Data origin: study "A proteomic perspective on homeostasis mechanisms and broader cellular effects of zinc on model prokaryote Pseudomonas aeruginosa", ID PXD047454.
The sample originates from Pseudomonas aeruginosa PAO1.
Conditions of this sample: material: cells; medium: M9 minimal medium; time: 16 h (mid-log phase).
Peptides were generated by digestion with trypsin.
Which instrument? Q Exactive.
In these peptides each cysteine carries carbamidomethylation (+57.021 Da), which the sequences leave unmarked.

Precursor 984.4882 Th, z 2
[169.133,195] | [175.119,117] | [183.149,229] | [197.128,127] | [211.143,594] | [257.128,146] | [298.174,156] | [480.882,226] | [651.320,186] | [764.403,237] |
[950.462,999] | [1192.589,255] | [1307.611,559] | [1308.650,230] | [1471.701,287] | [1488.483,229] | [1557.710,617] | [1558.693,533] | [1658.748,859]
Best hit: LPVTSYDELGELAGSFNR, probability 0.99
Mods: none
Precursor error: -0.9 ppm
Matched intensity: 76%
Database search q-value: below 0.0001
From protein: Methyl-accepting chemotaxis protein CtpM (ctpM, Q9I0I6)
Ions assigned: 950.462 y9 | 1658.748 y15 | 1557.710 y14 | 211.143 b2 | 1307.611 y12 | 1192.589 y11 | 764.403 y7 | 183.149 a2 | 169.133 internal PV-CO | 651.320 y6 | 298.174 internal PVT | 197.128 internal PV | 175.119 y1